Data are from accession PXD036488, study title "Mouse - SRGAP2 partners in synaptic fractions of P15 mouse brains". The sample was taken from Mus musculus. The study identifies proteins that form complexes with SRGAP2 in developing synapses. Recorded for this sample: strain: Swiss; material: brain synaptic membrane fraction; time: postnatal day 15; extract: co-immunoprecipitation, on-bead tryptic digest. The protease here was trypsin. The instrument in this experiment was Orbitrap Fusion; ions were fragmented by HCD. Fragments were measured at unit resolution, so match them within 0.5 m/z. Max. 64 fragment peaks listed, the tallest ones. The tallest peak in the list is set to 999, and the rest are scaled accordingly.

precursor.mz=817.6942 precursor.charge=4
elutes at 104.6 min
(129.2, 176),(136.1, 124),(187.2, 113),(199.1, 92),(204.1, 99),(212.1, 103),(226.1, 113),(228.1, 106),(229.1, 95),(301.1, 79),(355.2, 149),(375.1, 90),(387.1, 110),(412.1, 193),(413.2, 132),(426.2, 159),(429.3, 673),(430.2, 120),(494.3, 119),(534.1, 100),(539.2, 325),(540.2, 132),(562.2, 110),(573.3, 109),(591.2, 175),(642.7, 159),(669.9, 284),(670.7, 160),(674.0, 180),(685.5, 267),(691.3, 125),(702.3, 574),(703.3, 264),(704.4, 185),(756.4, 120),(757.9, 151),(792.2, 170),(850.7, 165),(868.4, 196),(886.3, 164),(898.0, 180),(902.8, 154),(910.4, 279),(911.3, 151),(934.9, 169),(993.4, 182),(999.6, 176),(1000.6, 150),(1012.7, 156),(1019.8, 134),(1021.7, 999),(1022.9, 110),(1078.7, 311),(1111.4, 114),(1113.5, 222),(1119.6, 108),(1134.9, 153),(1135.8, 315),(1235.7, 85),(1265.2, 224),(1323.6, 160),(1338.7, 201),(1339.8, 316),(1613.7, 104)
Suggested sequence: NPDVLYPSLNIGSFDLAIPEKIDDLVPKGK
Confidence in the match: 0.90
Close rivals: nothing close
Mass error: +1.2 ppm
Bonds covered: 13 of 29
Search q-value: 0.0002
From protein: Alpha-1,3/1,6-mannosyltransferase ALG2 (Alg2, Q9DBE8)
Organism: Mus musculus
Ion assignments: y19^2+ = 1021.7; y4 = 429.3; b6 = 702.3; b5 = 539.2; b20^2+ = 1078.7; y12^2+ = 669.9; b6 iso1 = 703.3; b10 = 1113.5; y12 = 1338.7; b8-18 = 868.4; y18^2+ = 993.4; y1-18 = 129.2; b9 = 999.6; b4 = 426.2; y19-18^2+ = 1012.7; y28^3+ = 1019.8; b5 iso1 = 540.2; Imm-Y = 136.1; y4 iso1 = 430.2; y7 = 756.4; b2 = 212.1; y2 = 204.1